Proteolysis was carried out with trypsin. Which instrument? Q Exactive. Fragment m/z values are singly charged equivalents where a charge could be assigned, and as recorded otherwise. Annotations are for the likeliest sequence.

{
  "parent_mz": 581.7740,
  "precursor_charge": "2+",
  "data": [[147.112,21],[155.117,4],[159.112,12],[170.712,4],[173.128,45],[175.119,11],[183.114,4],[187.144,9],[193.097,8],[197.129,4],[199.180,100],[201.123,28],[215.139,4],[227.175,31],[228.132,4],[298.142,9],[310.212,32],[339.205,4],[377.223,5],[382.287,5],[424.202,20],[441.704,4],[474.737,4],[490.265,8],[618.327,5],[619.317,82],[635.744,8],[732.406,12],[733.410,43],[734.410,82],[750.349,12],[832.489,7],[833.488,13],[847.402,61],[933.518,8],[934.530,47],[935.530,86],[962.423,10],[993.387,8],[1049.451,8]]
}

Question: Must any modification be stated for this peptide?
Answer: No modifications to list.

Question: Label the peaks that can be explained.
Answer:
a2	173.128
y1	175.119
b2-H2O	183.114
b2	201.123
b3-H2O	298.142
y7^2+	424.202
y4	490.265
y5	619.317
y6	750.349
y7	847.402
y8	962.423
y9	1049.451

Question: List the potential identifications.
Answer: {"LSDPMEVSER": 0.99}

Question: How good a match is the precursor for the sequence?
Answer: Calc. m/z 581.7741, error -0.1 ppm.

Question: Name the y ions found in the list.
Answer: y1, y4, y5, y6, y7, y8 and y9.